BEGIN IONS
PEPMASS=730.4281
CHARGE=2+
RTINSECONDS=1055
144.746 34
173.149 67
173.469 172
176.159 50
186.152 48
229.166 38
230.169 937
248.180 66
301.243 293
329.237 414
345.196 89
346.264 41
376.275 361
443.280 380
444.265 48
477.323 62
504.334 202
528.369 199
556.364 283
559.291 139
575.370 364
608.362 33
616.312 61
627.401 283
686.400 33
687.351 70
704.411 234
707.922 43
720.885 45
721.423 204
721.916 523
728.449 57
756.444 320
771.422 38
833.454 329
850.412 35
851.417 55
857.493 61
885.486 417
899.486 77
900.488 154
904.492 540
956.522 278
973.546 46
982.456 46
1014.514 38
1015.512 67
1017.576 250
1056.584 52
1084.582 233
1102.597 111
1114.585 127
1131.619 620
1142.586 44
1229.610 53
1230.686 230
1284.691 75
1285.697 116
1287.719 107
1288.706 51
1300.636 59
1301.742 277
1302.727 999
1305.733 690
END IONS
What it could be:
* (+229.16)-VNLAEEAQK(+229.16)	very high
Chemical formula: C58[13C]8H112N14[15N]2O20; Calculated monoisotopic mass: 1458.8448 Da; Precursor mass error: -2.2 ppm; Backbone bonds with an ion: 8 of 8; Organism: Chaetomium thermophilum; Neutral mass: 1458.842 Da; Stretches of unproven order: none
Interpreted peaks: cleaved tag 230.169, y8 1131.619, y6 904.492, parent-NH3²⁺ 721.916, b6 885.486, b1 329.237, b2 443.280, y3 575.370, y1 376.275, y5 833.454, b5 756.444, a1 301.243, b3 556.364, b4 627.401, b7 956.522, y7 1017.576, y4 704.411, b8 1084.582, parent-H2O²⁺ 721.423, y2 504.334, a3 528.369, y8-NH3 1114.585, a6 857.493, a5 728.449, a8 1056.584, y4-H2O 686.400
Probably mixed in: (+229.16)-DVDGAYMTK(+229.16) (2+), giving b2 444.265, y2 477.323, b3 559.291, y3 608.362, b4 616.312, b5 687.351, y4 771.422, b6 850.412, y6 899.486, y7 1014.514

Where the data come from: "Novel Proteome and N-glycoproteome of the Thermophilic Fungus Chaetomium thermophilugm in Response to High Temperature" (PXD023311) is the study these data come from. The biological material was derived from Thermochaetoides thermophila. Experimental condition: strain: CGMCC 3.17990; material: mycelium; medium: CCM medium; time: 3 days growth; temperature: 30, 50 and 55 °C mixed in one TMT set; fraction: 12. The proteins underwent trypsin digestion. Measured on Q Exactive Plus (HCD).